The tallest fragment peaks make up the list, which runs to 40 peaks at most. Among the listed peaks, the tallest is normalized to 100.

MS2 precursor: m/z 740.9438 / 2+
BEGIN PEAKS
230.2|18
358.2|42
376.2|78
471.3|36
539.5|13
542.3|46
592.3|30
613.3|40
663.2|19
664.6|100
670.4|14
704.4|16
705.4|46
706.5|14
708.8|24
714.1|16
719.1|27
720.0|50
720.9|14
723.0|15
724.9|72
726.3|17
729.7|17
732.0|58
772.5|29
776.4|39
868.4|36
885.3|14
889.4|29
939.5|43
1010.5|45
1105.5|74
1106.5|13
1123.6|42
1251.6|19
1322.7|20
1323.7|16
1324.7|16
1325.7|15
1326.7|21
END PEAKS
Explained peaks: 376.2 [y1], 592.3 [y3], 705.4 [y4], 868.4 [y5], 939.5 [y6], 1010.5 [y7], 1123.6 [y8], 358.2 [b1], 471.3 [b2], 542.3 [b3], 613.3 [b4], 776.4 [b5], 889.4 [b6], 1105.5 [b8], 732.0 [p-H2O++], 706.5 [y4 13C]
Proposed sequence: (+229.16)-QLAAYITDK(+229.16)
Match confidence: 0.99
Molecular formula: C62[13C]8H115N13[15N]2O19
Monoisotopic mass: 1479.8703 Da
Bond coverage: 7 of 8
Protein match: Dystrophin (Dmd, P11531)
Position in protein: 1394-1402
Protein's organism: Mus musculus
Precursor neutral mass: 1479.873 Da

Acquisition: The biological source of the sample is Mus musculus. The proteins were cleaved with trypsin. Mass spectrometer: Orbitrap Fusion Lumos. Fragmentation method: CID. The fragment scans are low resolution (about ±0.5 m/z).